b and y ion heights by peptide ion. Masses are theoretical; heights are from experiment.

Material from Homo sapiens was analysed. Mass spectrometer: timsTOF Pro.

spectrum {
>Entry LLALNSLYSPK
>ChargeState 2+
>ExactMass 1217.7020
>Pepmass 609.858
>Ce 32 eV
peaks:
227.175 / 92% [b_2]
244.166 / 68% [y_2]
298.213 / 85% [b_3]
331.198 / 63% [y_3]
411.297 / 100% [b_4]
494.261 / 46% [y_4]
525.340 / 43% [b_5]
607.345 / 55% [y_5]
612.372 / 54% [b_6]
694.377 / 38% [y_6]
808.420 / 60% [y_7]
888.519 / 16% [b_8]
921.504 / 90% [y_8]
975.551 / 40% [b_9]
992.541 / 33% [y_9]
1105.625 / 70% [y_10]
}

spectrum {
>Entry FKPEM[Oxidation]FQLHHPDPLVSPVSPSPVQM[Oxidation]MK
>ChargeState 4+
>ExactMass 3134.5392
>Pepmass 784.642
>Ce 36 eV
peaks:
560.280 / 45% [y_10++]
652.316 / 75% [y_5]
652.323 / 12% [y_12++]
701.857 / 40% [y_13++]
749.368 / 88% [y_6]
758.399 / 36% [y_14++]
762.359 / 51% [b_12++]
796.370 / 48% [b_6]
806.925 / 100% [y_15++]
810.885 / 65% [b_13++]
867.427 / 70% [b_14++]
924.428 / 27% [b_7]
1020.485 / 33% [y_9]
1292.157 / 47% [b_23++]
1523.710 / 5% [b_12]
}

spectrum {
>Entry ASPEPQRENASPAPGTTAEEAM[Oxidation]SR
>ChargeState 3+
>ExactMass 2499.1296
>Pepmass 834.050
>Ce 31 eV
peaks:
256.129 / 82% [b_3]
409.186 / 51% [y_3]
583.261 / 99% [y_11++]
667.306 / 81% [y_13++]
668.318 / 64% [b_13++]
710.822 / 77% [y_14++]
738.309 / 59% [y_6]
809.346 / 51% [y_7]
1011.441 / 28% [y_9]
1058.490 / 48% [y_20++]
1165.515 / 39% [y_11]
1333.605 / 100% [y_13]
1335.629 / 51% [b_13]
}

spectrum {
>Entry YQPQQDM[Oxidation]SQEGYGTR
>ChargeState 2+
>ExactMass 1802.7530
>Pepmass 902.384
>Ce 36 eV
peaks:
292.129 / 96% [b_2]
553.273 / 76% [y_5]
645.299 / 95% [b_5]
682.315 / 97% [y_6]
897.406 / 77% [y_8]
907.361 / 11% [b_7]
1512.638 / 100% [y_13]
}

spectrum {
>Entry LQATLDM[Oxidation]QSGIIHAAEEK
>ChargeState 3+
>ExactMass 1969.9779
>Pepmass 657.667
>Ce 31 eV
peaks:
242.150 / 63% [b_2]
276.155 / 28% [y_2]
313.187 / 32% [b_3]
405.198 / 35% [y_3]
414.235 / 36% [b_4]
476.235 / 42% [y_4]
527.319 / 25% [b_5]
527.780 / 51% [y_10++]
547.272 / 55% [y_5]
591.809 / 33% [y_11++]
642.346 / 57% [b_6]
665.327 / 55% [y_12++]
684.331 / 65% [y_6]
722.840 / 100% [y_13++]
779.383 / 35% [y_14++]
789.381 / 25% [b_7]
797.415 / 39% [y_7]
829.906 / 37% [y_15++]
865.425 / 39% [y_16++]
910.499 / 19% [y_8]
912.943 / 33% [b_17++]
917.440 / 36% [b_8]
967.521 / 16% [y_9]
1054.553 / 30% [y_10]
1174.577 / 20% [b_11]
}

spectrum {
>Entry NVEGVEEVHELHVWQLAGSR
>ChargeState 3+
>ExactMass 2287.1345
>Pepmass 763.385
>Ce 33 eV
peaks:
214.119 / 63% [b_2]
343.161 / 37% [b_3]
390.210 / 36% [y_4]
400.183 / 23% [b_4]
499.251 / 55% [b_5]
503.294 / 26% [y_5]
527.283 / 68% [y_9++]
628.294 / 11% [b_6]
631.352 / 47% [y_6]
648.346 / 54% [y_11++]
716.876 / 50% [y_12++]
736.362 / 50% [b_13++]
757.336 / 67% [b_7]
766.410 / 34% [y_13++]
817.432 / 41% [y_7]
830.931 / 39% [y_14++]
895.453 / 23% [y_15++]
916.500 / 37% [y_8]
944.987 / 70% [y_16++]
949.973 / 49% [b_16++]
973.498 / 100% [y_17++]
985.492 / 44% [b_17++]
1038.019 / 45% [y_18++]
1053.559 / 13% [y_9]
1087.553 / 37% [y_19++]
}

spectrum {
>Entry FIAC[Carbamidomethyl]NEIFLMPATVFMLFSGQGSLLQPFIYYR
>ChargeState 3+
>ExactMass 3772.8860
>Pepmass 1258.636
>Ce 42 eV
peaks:
501.246 / 100% [y_3]
614.330 / 60% [y_4]
735.313 / 66% [b_6]
761.398 / 57% [y_5]
771.409 / 51% [y_13++]
858.451 / 92% [y_6]
1108.550 / 43% [b_9]
1133.590 / 50% [y_19++]
1239.590 / 33% [b_10]
}

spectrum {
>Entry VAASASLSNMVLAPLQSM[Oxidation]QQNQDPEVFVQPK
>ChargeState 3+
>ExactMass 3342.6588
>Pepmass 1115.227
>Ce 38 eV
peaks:
372.224 / 65% [y_3]
471.293 / 100% [y_4]
600.335 / 45% [b_7]
717.429 / 50% [y_6]
932.451 / 73% [b_10]
943.525 / 72% [y_8]
1031.519 / 34% [b_11]
1144.603 / 93% [b_12]
1215.640 / 22% [b_13]
}

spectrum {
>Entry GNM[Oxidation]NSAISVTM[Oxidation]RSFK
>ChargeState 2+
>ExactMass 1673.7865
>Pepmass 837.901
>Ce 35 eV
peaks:
684.350 / 100% [y_5]
785.397 / 77% [y_6]
791.335 / 78% [b_8]
884.466 / 20% [y_7]
890.404 / 14% [b_9]
991.451 / 62% [b_10]
}

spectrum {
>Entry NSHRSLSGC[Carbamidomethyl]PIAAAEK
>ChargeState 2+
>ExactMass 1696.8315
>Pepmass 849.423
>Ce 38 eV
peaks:
276.155 / 100% [y_2]
347.193 / 86% [y_3]
582.274 / 53% [b_5]
695.358 / 66% [b_6]
1003.488 / 44% [y_10]
1116.572 / 50% [y_11]
}